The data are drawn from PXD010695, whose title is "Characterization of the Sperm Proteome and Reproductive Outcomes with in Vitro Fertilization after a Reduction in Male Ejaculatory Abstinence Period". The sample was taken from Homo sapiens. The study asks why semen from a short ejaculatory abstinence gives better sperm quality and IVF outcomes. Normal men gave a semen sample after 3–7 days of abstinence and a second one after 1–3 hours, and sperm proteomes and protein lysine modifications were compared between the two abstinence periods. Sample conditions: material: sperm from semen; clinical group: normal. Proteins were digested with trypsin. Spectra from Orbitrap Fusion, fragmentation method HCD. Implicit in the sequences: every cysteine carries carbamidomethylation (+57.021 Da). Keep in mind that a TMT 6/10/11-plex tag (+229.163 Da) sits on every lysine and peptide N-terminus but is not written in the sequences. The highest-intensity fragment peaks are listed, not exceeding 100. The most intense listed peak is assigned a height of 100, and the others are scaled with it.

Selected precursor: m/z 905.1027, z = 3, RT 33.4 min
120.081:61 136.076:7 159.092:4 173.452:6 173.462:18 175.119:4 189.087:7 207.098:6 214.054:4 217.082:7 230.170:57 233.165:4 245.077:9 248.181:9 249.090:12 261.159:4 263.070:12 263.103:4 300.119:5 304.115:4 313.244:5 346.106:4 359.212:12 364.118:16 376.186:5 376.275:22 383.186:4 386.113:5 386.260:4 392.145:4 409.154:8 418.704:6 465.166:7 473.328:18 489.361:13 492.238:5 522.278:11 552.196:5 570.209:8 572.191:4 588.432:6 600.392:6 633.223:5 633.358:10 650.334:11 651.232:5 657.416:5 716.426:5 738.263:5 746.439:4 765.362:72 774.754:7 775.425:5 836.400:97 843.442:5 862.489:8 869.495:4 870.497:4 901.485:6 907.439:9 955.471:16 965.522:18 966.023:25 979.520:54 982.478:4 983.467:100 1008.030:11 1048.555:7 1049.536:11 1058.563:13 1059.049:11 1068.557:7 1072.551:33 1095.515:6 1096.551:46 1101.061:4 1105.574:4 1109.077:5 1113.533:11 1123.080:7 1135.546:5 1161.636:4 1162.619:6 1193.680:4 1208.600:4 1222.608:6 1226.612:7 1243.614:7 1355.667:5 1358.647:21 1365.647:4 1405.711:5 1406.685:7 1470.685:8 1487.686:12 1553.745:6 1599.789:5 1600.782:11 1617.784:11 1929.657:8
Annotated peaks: 207.098 -> y2+ +TS; 570.209 -> y5+ +TM[Oxidation]D; 1113.533 -> y8+ +KGE; 1226.612 -> y9+ +L; 1355.667 -> y10+ +E; 1470.685 -> y11+ +N[Deamidated]; 359.212 -> b1+ +E; 522.278 -> b2+ +Y; 650.334 -> b3+ +Q; 765.362 -> b4+ +D; 836.400 -> b5+ +A; 983.467 -> b6+ +F; 1096.551 -> b7+ +L; 1243.614 -> b8+ +F; 1358.647 -> b9+ +N[Deamidated]; 1487.686 -> b10+ +E; 1600.782 -> b11+ +L; 979.520 -> b12++ +K; 1008.030 -> b13++ +G; 1072.551 -> b14++ +E; 1123.080 -> b15++ +T; 189.087 -> y2-H2O+; 304.115 -> y3-H2O+; 552.196 -> y5-H2O+; 738.263 -> y7-H2O+; 1049.536 -> y8-CH4SO+; 1095.515 -> y8-H2O+; 1162.619 -> y9-CH4SO+; 1208.600 -> y9-H2O+; 1406.685 -> y11-CH4SO+; 1553.745 -> y12-CH4SO+; 955.471 -> a6+; 1068.557 -> a7+; 217.082 -> DT internal; 233.165 -> FL-CO internal; 245.077 -> N[Deamidated]E internal; 249.090 -> TM[Oxidation] internal; 261.159 -> FL internal; 263.070 -> M[Oxidation]D internal; 263.103 -> FN[Deamidated] internal; 346.106 -> TM[Oxidation]D-H2O internal; 364.118 -> TM[Oxidation]D internal; 376.186 -> LFN[Deamidated] internal; 392.145 -> FN[Deamidated]E internal; 465.166 -> TM[Oxidation]DT internal; 600.392 -> ELK internal; 657.416 -> ELKG internal; 120.081 -> Imm-F; 136.076 -> Imm-Y; 230.170 -> tag ion
Leading candidate: EYQDAFLFN[Deamidated]ELKGETM[Oxidation]DTS
Confidence: confident, 99%
Error: -0.7 ppm; Bonds covered: 16 of 18; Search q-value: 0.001; Protein match: RuvB-like 2 (RUVBL2, Q9Y230); Protein positions: 445-463; Precursor neutral mass: 2712.286 Da; Order taken from the database: M16-D17, T18-S19